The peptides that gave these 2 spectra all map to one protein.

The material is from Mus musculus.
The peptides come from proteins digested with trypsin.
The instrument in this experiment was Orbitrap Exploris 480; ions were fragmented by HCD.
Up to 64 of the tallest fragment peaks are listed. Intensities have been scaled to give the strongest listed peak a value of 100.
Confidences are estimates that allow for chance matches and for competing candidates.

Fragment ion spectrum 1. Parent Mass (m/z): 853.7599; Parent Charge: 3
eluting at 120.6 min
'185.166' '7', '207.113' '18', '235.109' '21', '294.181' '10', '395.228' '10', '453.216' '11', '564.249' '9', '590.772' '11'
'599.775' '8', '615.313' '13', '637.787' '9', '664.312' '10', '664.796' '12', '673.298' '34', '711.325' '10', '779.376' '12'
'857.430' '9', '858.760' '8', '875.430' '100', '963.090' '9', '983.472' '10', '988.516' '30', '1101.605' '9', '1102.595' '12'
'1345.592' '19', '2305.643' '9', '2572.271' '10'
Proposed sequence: AYITFHSYSQM[Oxidation]LLIPYGYTFK
How sure: 99%
Peak assignments: 207.113 a2 | 235.109 b2 | 294.181 y2 | 395.228 y3 | 590.772 b10-H2O^2+ | 599.775 b10^2+ | 615.313 y5 | 664.796 b11-NH3^2+ | 673.298 b11^2+ | 857.430 y7-H2O | 875.430 y7 | 983.472 b8 | 988.516 y8 | 1101.605 y9 | 1345.592 b11

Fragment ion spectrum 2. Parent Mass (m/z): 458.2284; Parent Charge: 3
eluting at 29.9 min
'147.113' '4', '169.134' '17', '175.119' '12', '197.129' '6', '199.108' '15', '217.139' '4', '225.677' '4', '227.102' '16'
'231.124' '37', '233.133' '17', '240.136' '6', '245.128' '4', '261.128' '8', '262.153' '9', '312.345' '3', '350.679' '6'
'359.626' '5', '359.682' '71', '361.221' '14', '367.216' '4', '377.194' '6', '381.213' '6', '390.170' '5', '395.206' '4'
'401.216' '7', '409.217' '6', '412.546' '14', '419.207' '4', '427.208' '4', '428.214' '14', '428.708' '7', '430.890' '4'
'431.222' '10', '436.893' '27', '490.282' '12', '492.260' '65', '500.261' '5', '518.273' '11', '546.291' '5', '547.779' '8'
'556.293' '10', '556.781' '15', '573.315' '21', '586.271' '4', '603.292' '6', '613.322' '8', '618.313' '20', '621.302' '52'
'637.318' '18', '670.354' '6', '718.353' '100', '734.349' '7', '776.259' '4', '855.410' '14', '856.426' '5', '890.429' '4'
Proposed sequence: M[Oxidation]LEKHPEMVSR
How sure: 99%
Peak assignments: 175.119 y1 | 197.129 b2-CH4SO | 199.108 int(PE-CO) | 227.102 int(PE) | 233.133 a2 | 245.128 y2-NH3 | 261.128 b2 | 262.153 y2 | 350.679 y6-H2O^2+ | 359.682 y6^2+ | 361.221 y3 | 377.194 int(EKH-H2O) | 390.170 b3 | 395.206 int(EKH) | 409.217 y10^3+ | 419.207 y7-H2O^2+ | 428.214 y7^2+ | 436.893 prec-CH4SO^3+ | 492.260 y4 | 500.261 b4-H2O | 518.273 b4 | 547.779 y9-H2O^2+ | 556.781 y9^2+ | 603.292 y5-H2O | 613.322 y10^2+ | 621.302 y5 | 637.318 b5-H2O | 718.353 y6 | 855.410 y7

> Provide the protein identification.
Mast cell carboxypeptidase A (Cpa3, P15089).

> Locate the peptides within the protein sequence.
MLEKHPEMVSR (132-142), AYITFHSYSQMLLIPYGYTFK (299-319).

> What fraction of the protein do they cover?
The protein has 417 residues and they cover 32 of them (8%).